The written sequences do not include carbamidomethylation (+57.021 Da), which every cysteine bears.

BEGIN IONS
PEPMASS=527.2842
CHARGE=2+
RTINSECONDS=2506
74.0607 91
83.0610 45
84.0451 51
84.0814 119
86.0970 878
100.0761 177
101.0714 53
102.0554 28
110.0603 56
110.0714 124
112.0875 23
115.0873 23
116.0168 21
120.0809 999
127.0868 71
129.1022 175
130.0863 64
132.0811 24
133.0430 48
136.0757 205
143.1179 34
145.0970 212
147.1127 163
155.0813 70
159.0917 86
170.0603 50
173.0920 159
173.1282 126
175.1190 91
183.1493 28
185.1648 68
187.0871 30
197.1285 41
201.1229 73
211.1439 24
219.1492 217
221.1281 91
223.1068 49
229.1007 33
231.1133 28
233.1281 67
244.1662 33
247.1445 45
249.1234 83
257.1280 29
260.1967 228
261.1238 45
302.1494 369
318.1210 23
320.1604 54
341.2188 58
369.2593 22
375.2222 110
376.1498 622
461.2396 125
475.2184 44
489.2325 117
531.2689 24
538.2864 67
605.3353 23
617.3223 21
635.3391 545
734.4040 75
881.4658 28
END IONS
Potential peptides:
  ATFVPYDIK (99%)
Explained intensity: 77%; Bond coverage: 7 of 8; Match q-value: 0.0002; Source protein: Uncharacterized protein (RRG08_056550, A0AAE1CX29); Location: 254-262; Organism: Elysia crispata; Precursor neutral mass: 1052.554 Da
Peak identities: immonium F at 120.08, immonium L/I at 86.10, int(PYD) at 376.15, y5 at 635.34, b3-H2O at 302.15, y2 at 260.20, int(FV-CO) at 219.15, a2 at 145.10, immonium Y at 136.08, y1-H2O at 129.10, y1 at 147.11, b2 at 173.09, immonium K-NH3 at 84.08, int(PYDI) at 489.23, y3 at 375.22, int(TF-CO) at 221.13, immonium T at 74.06, int(TF) at 249.12, y6 at 734.40, b2-H2O at 155.08, int(PY-CO) at 233.13, y4 at 538.29, y1-NH3 at 130.09, b3 at 320.16, int(FV) at 247.14, int(PY) at 261.12, int(VPYD) at 475.22, int(VP) at 197.13, int(TF-H2O) at 231.11, y5-H2O at 617.32

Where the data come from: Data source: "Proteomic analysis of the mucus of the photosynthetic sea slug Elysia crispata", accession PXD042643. Sample source (organism): Elysia crispata. Sample details: material: mucus; time: adult. The protease used was trypsin. The spectra come from Q Exactive, and fragmentation was by HCD.